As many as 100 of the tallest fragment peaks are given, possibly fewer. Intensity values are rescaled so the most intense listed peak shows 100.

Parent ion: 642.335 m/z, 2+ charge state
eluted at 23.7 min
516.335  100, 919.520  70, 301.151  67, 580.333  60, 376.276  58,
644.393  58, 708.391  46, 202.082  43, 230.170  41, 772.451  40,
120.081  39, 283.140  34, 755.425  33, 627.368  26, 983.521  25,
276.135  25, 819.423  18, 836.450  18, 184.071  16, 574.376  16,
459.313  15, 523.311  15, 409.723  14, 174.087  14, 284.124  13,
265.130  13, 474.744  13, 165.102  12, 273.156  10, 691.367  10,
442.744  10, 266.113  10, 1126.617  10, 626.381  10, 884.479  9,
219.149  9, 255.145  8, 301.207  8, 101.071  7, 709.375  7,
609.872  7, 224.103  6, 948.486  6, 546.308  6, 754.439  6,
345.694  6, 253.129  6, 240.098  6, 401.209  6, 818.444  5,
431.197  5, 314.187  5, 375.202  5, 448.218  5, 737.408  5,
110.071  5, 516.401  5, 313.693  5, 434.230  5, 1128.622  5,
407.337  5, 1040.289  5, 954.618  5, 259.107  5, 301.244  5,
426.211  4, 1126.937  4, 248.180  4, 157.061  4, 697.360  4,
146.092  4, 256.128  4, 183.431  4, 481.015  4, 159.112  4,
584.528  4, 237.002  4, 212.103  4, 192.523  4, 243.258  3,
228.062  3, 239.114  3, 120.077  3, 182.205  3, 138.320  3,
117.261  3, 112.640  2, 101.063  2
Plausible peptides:
- NSVFQQGM[Oxidation]K[TMT6plex] (confidence 0.99)
Modifications: oxidation on M8 and a TMT 6/10/11-plex tag on K9 | Bond coverage: 7 of 8
What each peak is:
* 376.28 = y1+
* 523.31 = y2+
* 580.33 = y3+
* 708.39 = y4+
* 836.45 = y5+
* 983.52 = y6+
* 202.08 = b2+
* 301.15 = b3+
* 448.22 = b4+
* 459.31 = y2-CH4SO+
* 516.34 = y3-CH4SO+
* 644.39 = y4-CH4SO+
* 691.37 = y4-NH3+
* 772.45 = y5-CH4SO+
* 819.42 = y5-NH3+
* 919.52 = y6-CH4SO+
* 184.07 = b2-H2O+
* 283.14 = b3-H2O+
* 284.12 = b3-NH3+
* 431.20 = b4-NH3+
* 174.09 = a2+
* 273.16 = a3+
* 375.20 = internal VFQ
* 101.07 = Imm-Q
* 120.08 = Imm-F
* 230.17 = cleaved tag

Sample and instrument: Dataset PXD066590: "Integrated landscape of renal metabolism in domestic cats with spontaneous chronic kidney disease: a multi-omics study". organism=Felis catus. The sample: material: kidney medulla. Proteins were proteolysed with trypsin. Instrument: Orbitrap Fusion Lumos.